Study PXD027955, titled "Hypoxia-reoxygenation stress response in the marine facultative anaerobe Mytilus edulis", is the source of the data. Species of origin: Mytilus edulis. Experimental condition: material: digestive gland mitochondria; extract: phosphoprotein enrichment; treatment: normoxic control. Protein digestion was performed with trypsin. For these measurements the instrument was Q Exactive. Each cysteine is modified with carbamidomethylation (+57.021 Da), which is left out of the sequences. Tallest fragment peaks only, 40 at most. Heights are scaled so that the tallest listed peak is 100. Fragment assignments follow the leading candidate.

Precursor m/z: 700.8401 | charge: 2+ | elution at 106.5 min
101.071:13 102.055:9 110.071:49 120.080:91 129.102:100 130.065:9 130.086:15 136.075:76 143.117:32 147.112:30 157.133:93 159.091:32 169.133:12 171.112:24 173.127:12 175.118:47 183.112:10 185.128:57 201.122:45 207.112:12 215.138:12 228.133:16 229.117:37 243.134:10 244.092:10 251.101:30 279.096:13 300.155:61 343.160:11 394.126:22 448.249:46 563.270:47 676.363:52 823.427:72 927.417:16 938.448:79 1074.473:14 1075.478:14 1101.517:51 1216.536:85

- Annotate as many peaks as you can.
  y1	175.118
y4	448.249
y5	563.270
y6	676.363
y7	823.427
y8	938.448
y9	1101.517
y10	1216.536
b2	185.128
b3	300.155
a2	157.133
int LD-28	201.122
int LD	229.117
int DY-28	251.101
int DY	279.096
int DYD	394.126
Imm-F	120.080
Imm-Y	136.075

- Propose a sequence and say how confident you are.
  ALDYDFIDTATR
Match confidence: 99%
Lower-ranked matches: -

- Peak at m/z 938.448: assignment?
  m/z 938.448 is labelled y8, which refers to the last 8 residues (DFIDTATR), charge 1+.